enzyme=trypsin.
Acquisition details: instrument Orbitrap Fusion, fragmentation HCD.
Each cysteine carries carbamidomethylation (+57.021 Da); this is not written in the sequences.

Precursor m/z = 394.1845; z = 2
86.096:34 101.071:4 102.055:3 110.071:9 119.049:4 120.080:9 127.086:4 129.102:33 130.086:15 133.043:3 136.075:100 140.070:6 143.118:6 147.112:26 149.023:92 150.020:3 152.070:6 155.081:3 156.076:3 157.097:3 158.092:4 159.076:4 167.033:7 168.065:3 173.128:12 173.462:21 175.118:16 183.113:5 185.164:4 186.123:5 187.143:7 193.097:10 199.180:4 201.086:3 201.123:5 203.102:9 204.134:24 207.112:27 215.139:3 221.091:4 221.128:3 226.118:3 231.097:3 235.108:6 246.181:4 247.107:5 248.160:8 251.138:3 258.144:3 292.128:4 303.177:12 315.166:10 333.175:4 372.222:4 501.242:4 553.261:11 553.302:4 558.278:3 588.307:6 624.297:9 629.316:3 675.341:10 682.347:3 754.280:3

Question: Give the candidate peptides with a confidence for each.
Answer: YAGYEGK
Conf.: high

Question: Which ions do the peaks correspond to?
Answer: imm(E) = 102.055, y1-H2O = 129.102, y1-NH3 = 130.086, imm(Y) = 136.075, y1 = 147.112, y2-H2O = 186.123, y2 = 204.134, a2 = 207.112, b2 = 235.108, b3 = 292.128, y3-H2O = 315.166, y3 = 333.175, y5 = 553.261, y6 = 624.297

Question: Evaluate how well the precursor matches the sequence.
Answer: A theoretical m/z of 394.1847 puts the error at -0.5 ppm.